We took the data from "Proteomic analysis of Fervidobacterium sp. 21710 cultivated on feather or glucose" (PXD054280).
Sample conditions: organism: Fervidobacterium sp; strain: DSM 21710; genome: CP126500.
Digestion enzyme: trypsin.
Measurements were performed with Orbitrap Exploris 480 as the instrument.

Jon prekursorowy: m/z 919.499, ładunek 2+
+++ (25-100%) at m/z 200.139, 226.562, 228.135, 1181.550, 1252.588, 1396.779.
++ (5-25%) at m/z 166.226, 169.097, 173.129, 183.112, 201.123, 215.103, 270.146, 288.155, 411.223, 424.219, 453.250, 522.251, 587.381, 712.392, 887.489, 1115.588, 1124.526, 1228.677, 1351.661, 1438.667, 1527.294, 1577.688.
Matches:
  QVVDPAIEVEGDNVIIK: probable, 90%
Mods: none; Chemical formula: C81H136N20O28; Cleavages seen: 6 of 16; Measured neutral mass: 1836.983 Da
Fragment matches:
887.489  y8
1115.588  y10
1228.677  y11
1396.779  y13
228.135  b2
1252.588  b12
424.219  b4-H2O
522.251  b5-NH3
200.139  a2
169.097  internal-PA
215.103  internal-VD
411.223  internal-VVDP